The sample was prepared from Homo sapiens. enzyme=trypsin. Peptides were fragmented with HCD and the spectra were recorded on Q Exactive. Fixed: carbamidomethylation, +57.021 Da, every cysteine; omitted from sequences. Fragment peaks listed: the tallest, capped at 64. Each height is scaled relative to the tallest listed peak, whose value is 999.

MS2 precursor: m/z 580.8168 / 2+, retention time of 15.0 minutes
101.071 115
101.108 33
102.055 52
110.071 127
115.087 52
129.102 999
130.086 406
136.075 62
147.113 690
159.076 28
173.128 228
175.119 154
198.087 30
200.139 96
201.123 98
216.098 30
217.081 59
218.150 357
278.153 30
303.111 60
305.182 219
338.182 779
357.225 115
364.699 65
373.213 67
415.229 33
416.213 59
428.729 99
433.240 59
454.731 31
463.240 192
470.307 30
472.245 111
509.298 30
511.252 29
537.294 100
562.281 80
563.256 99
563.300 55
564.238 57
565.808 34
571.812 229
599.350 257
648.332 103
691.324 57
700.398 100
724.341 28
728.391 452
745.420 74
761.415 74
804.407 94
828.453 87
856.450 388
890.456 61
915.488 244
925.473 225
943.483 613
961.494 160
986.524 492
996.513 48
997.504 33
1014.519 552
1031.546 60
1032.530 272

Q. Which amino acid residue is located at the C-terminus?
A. K, lysine.

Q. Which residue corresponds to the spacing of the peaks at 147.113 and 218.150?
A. The gap equals 71.037 and corresponds to alanine (A), which has a residue mass of 71.037.

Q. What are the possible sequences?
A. SLRLEEQSAK
Assignment confidence: 99%

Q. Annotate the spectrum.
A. 101.071: immonium Q; 101.108: immonium K; 102.055: immonium E; 129.102: y1-H2O; 130.086: y1-NH3; 147.113: y1; 159.076: internal SA; 173.128: a2; 198.087: internal QS-H2O; 200.139: y2-H2O; 201.123: b2; 216.098: internal QS; 218.150: y2; 305.182: y3; 357.225: b3; 364.699: b6^2; 415.229: y4-H2O; 416.213: y4-NH3; 428.729: b7^2; 433.240: y4; 463.240: b8-H2O^2; 470.307: b4; 472.245: b8^2; 562.281: y5; 571.812: p-H2O^2; 599.350: b5; 691.324: y6; 700.398: a6; 728.391: b6; 804.407: y7; 828.453: a7; 856.450: b7; 915.488: a8; 925.473: b8-H2O; 943.483: b8; 986.524: a9; 996.513: b9-H2O; 1014.519: b9

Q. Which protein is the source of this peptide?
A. Zinc finger ZZ-type and EF-hand domain-containing protein 1 (ZZEF1, O43149), residues 2526 to 2535.

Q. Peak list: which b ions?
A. b2, b3, b4, b5, b6, b7, b8 and b9.

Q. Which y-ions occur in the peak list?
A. y1, y2, y3, y4, y5, y6 and y7.